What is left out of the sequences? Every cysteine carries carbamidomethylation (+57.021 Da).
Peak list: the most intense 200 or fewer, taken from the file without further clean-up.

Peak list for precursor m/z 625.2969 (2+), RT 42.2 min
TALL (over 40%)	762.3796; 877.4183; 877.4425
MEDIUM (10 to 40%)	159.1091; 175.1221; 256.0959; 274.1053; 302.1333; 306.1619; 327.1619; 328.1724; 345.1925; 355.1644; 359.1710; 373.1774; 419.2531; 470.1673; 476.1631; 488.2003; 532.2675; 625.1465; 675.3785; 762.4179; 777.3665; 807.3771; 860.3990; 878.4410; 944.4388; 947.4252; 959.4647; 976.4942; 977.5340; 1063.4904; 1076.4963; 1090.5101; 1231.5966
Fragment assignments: y7 877.4183, y8 976.4942, y7-NH3 860.3990, b4-H2O 355.1644, y9++ 532.2675, b3-H2O 256.0959, b9 944.4388, b3 274.1053, b5 488.2003, y1 175.1221, y2 306.1619, b4 373.1774, y3 419.2531, y8-NH3 959.4647
Proposed peptide: ADSVDSQQLMR
How sure: 99%
Formula: C49H84N16O20S
Calculated mass: 1248.5769 Da
Share of listed intensity explained: 42%
Bond coverage: 7 of 10
Species: Fasciola hepatica
Precursor neutral mass: 1248.579 Da
Order not fixed by the main ion series: A1-D2, S6-Q8

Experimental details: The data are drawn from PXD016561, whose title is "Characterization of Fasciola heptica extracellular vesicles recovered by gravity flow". Organism of origin: Fasciola hepatica. The study characterises the protein cargo of extracellular vesicles released in vitro by adult Fasciola hepatica and isolated by a gravity flow dialysis method, comparing it with vesicles from differential centrifugation, and tests their immunomodulatory effects on murine dendritic cells. The deposited data are a shotgun proteomics identification of the gravity-flow vesicles. Recorded for this sample: material: extracellular vesicles from excretory-secretory products; time: adult stage, 5 h culture; extract: gravity flow dialysis isolation. The protease here was trypsin.